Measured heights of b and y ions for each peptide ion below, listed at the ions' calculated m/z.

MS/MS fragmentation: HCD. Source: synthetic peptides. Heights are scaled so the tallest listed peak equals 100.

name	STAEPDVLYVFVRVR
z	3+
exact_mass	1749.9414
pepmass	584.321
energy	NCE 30
M/Z  RA [%]  Ion
175.119  5  y1
189.087  8  b2
260.124  2  b3
389.167  3  b4
469.782  1  y7++
526.324  5  y8++
575.858  15  y9++
633.372  6  y10++
681.898  100  y11++
746.420  19  y12++
781.938  51  y13++
938.557  1  y7
//

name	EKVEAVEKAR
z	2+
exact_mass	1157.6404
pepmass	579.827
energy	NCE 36
M/Z  RA [%]  Ion
175.119  27  y1
258.145  11  b2
357.213  25  b3
374.251  7  y3
503.294  12  y4
515.306  13  y9++
602.362  32  y5
673.399  48  y6
802.442  100  y7
901.510  93  y8
//

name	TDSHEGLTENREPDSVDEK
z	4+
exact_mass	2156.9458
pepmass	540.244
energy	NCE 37
M/Z  RA [%]  Ion
147.113  62  y1
217.082  25  b2
276.155  100  y2
314.122  6  b6++
391.182  49  y3
441.173  13  b4
490.251  14  y4
530.253  6  y14+++
570.215  14  b5
577.283  51  y5
594.778  41  y10++
618.954  20  y16+++
620.781  5  b11++
627.237  39  b6
647.964  12  y17+++
659.299  36  y11++
685.303  6  b12++
686.307  17  y18+++
709.823  39  y12++
740.321  24  b7
766.365  8  y13++
789.362  22  y7
791.342  14  b14++
794.876  32  y14++
834.858  6  b15++
859.397  18  y15++
//

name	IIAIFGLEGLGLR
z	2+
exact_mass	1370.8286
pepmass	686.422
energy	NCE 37
M/Z  RA [%]  Ion
175.119  11  y1
227.175  75  b2
288.203  1  y2
298.213  61  b3
345.224  4  y3
411.297  3  b4
458.309  1  y4
515.330  28  y5
644.373  17  y6
757.457  10  y7
814.478  65  y8
961.547  100  y9
1074.631  31  y10
1145.668  82  y11
1258.752  5  y12
//

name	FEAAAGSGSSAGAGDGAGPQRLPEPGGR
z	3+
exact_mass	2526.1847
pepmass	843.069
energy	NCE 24
M/Z  RA [%]  Ion
175.119  2  y1
277.118  34  b2
348.155  39  b3
386.215  8  y4
419.193  21  b4
490.230  14  b5
547.251  5  b6
582.318  1  y11++
612.310  2  y6
634.283  5  b7
646.347  25  y13++
691.305  2  b8
703.860  3  y14++
732.371  10  y15++
767.890  4  y16++
778.337  4  b9
796.400  20  y17++
831.919  13  y18++
875.435  16  y19++
918.951  12  y20++
936.406  3  b11
947.462  38  y21++
990.978  32  y22++
1019.488  100  y23++
1055.007  57  y24++
1090.526  23  y25++
1126.044  30  y26++
1291.687  5  y13
//

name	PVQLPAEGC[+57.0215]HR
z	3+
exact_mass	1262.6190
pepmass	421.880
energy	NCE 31
M/Z  RA [%]  Ion
156.593  3  y2++
175.119  32  y1
197.128  40  b2
265.119  12  y4++
312.178  16  y2
325.187  61  b3
329.640  5  y5++
365.158  5  y6++
413.685  100  y7++
438.271  65  b4
470.227  13  y8++
472.209  9  y3
529.230  75  y4
535.324  4  b5
606.361  11  b6
658.273  50  y5
729.310  38  y6
826.362  93  y7
939.447  11  y8
//

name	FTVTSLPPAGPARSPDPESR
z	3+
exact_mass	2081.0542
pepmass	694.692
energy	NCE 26
M/Z  RA [%]  Ion
175.119  1  y1
249.123  7  b2
262.151  2  y2
348.192  1  b3
449.239  4  b4
488.246  14  y4
536.271  1  b5
584.789  1  y11++
620.307  1  y12++
649.356  3  b6
668.834  3  y13++
717.360  100  y14++
773.902  14  y15++
817.418  25  y16++
867.942  34  y17++
917.476  16  y18++
968.000  1  y19++
//

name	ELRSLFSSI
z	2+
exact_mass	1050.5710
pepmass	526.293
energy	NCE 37
M/Z  RA [%]  Ion
132.102  100  y1
219.134  94  y2
399.235  20  b3
486.267  22  b4
599.351  56  b5
746.420  53  b6
833.452  41  b7
920.484  32  b8
//

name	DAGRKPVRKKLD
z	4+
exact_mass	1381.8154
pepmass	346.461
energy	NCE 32
M/Z  RA [%]  Ion
134.045  36  y1
187.071  8  b2
247.129  11  y2
285.852  3  y7+++
330.214  1  y5++
375.224  3  y3
379.748  7  y6++
380.584  2  y9+++
399.591  100  y10+++
400.194  1  b4
417.267  12  b11+++
423.270  85  y11+++
428.274  46  y7++
492.322  3  y8++
504.807  1  b9++
528.289  1  b5
568.854  4  b10++
598.883  3  y10++
659.420  2  y5
758.488  2  y6
855.541  2  y7
//

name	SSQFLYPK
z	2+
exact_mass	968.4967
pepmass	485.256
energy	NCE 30
M/Z  RA [%]  Ion
147.113  30  y1
175.071  24  b2
244.166  100  y2
303.130  8  b3
407.229  33  y3
450.198  5  b4
520.313  16  y4
563.282  3  b5
667.381  48  y5
795.440  24  y6
882.472  7  y7
//

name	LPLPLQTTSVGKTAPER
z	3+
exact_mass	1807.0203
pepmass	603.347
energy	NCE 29
M/Z  RA [%]  Ion
175.119  2  y1
211.144  32  b2
324.228  9  b3
351.201  1  y6++
379.711  2  y7++
401.214  3  y3
421.281  1  b4
429.246  1  y8++
472.251  3  y4
472.762  1  y9++
523.285  1  y10++
534.365  1  b5
573.299  8  y5
573.809  3  y11++
637.839  8  y12++
662.424  1  b6
668.895  1  b13++
694.381  6  y13++
701.394  1  y6
704.414  1  b14++
742.907  100  y14++
758.416  7  y7
763.471  1  b7
799.449  22  y15++
817.462  1  b16++
847.975  7  y16++
857.484  2  y8
944.516  3  y9
951.551  1  b9
1045.564  2  y10
1050.619  1  b10
1107.641  1  b11
1146.611  3  y11
1274.670  1  y12
1387.754  1  y13
1484.807  1  y14
//

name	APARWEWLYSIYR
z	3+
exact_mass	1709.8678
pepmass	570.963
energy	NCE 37
M/Z  RA [%]  Ion
169.097  9  b2
175.119  52  y1
240.134  13  b3
338.182  9  y2
451.266  17  y3
538.298  74  y4
701.362  100  y5
711.357  43  b6
771.896  16  y11++
814.446  16  y6
820.423  8  y12++
897.437  30  b7
//

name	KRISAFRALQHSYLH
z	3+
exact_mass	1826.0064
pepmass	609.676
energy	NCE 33
M/Z  RA [%]  Ion
156.077  100  y1
269.161  11  y2
285.203  1  b2
430.267  1  b7++
432.224  1  y3
519.256  1  y4
522.327  1  b9++
586.357  9  b10++
654.886  5  b11++
656.315  1  y5
698.402  8  b12++
771.912  4  y13++
779.934  21  b13++
836.476  17  b14++
//